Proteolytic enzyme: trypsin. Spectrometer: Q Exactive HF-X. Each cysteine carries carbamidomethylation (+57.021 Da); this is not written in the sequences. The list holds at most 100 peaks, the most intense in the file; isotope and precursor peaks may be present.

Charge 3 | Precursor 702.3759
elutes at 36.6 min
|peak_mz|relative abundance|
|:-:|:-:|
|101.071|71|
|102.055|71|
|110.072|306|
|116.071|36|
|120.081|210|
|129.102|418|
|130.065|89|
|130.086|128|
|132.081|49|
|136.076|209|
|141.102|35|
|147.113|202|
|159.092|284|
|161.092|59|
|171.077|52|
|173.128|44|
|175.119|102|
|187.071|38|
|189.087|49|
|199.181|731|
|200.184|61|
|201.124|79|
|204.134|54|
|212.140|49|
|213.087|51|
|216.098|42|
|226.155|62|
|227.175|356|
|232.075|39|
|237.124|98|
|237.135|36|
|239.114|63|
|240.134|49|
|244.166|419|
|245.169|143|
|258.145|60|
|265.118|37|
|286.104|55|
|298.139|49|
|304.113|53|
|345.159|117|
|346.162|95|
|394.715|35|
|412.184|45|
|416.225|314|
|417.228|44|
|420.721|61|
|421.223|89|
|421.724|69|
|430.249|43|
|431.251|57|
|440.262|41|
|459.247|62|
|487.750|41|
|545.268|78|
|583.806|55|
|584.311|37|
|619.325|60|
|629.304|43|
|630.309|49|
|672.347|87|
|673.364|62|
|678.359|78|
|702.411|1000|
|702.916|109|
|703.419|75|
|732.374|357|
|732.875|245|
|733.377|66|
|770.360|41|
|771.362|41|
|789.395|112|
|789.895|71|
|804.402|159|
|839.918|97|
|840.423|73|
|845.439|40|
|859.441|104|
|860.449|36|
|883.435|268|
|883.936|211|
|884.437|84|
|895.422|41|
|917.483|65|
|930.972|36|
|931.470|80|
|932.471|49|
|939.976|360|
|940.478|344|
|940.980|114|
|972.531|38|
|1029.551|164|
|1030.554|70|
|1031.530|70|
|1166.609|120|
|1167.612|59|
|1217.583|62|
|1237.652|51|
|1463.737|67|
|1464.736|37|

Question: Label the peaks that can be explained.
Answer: [(175.119, "y1 +R"), (416.225, "y4 +PGS"), (545.268, "y5 +E"), (673.364, "y6 +K"), (859.441, "y7 +W"), (972.531, "y8 +L"), (1029.551, "y9 +G"), (1166.609, "y10 +H"), (583.806, "y10^2"), (1237.652, "y11 +A"), (619.325, "y11^2"), (1463.737, "y13 +PE"), (732.374, "y13^2"), (789.395, "y14^2 +N"), (839.918, "y15^2 +T"), (883.435, "y16^2 +S"), (939.976, "y17^2 +L"), (227.175, "b2 +LI"), (421.223, "y7-H2O^2"), (930.972, "y17-H2O^2"), (931.470, "y17-NH3^2"), (199.181, "a2"), (161.092, "int. ST-CO"), (171.077, "int. ST-H2O"), (173.128, "int. LS-CO"), (189.087, "int. ST"), (201.124, "int. LS"), (216.098, "int. TN"), (240.134, "int. KE-H2O"), (258.145, "int. KE"), (298.139, "int. PEA"), (412.184, "int. NPEA"), (102.055, "Imm-E"), (110.072, "Imm-H"), (159.092, "Imm-W"), (200.184, "a2 13C"), (417.228, "y4 13C"), (421.724, "y7-H2O^2 13C"), (584.311, "y10^2 13C"), (732.875, "y13^2 13C"), (733.377, "y13^2 13C2"), (789.895, "y14^2 13C"), (840.423, "y15^2 13C"), (860.449, "y7 13C"), (883.936, "y16^2 13C"), (884.437, "y16^2 13C2"), (940.478, "y17^2 13C"), (940.980, "y17^2 13C2"), (1030.554, "y9 13C"), (1167.612, "y10 13C"), (1464.736, "y13 13C")]

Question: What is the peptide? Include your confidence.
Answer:
* LILSTNPEAHGLWKEPGSR 99%

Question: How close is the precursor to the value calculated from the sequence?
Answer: Calculation gives m/z 702.3761, hence an error of -0.3 ppm.